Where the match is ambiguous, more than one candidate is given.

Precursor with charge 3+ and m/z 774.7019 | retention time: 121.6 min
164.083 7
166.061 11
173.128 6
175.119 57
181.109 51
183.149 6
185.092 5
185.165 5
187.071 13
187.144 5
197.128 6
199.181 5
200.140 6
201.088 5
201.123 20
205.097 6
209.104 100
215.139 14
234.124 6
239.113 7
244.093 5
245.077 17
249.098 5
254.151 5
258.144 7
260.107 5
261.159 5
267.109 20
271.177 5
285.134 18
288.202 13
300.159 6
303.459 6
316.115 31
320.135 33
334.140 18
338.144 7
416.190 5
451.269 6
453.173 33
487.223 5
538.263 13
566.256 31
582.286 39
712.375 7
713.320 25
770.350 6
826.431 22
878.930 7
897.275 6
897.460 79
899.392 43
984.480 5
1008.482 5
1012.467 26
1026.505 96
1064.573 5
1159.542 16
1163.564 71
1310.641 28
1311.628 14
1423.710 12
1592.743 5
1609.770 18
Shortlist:
1. HAEDIFGELFHEANNFYIR, 99%
PTMs: none
Monoisotopic mass: 2321.0865 Da
Precursor mass error: -1.1 ppm
Explained intensity: 86%
Bonds covered: 16 of 18
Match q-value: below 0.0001
Protein: Wiskott-Aldrich syndrome protein family member (WASF3, A0ABI7Z6V9)
Position in protein: 47-65
Observed mass: 2321.084 Da
Residues the ladder does not order: H1-A2, N15-F16
Peak assignments:
175.12: y1
181.11: a2
187.07: internal GE
201.09: internal AE
205.10: internal FG
209.10: b2
239.11: internal HE-CO
245.08: internal ED
249.10: internal HE-H2O
261.16: internal IF
267.11: internal HE
271.18: y2-NH3
285.13: internal FH
288.20: y2
300.16: internal GEL
316.12: internal AED
320.14: b3-H2O
334.14: internal FGE
338.14: b3
451.27: y3
453.17: b4
538.26: a5
566.26: b5
582.29: y9++
712.38: y5
713.32: b6
770.35: b7
826.43: y6
878.93: y14++
897.46: y7
899.39: b8
984.48: y16-NH3++
1008.48: y8-H2O
1012.47: b9
1026.51: y8
1159.54: b10
1163.56: y9
1310.64: y10
1423.71: y11
1592.74: b14-H2O
1609.77: y13

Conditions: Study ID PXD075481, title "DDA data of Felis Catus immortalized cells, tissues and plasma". The analysed material came from Felis catus. Sample details: material: brain tissue; health: healthy. The digestion used trypsin. Fragment spectra were generated by HCD and measured on Q Exactive HF.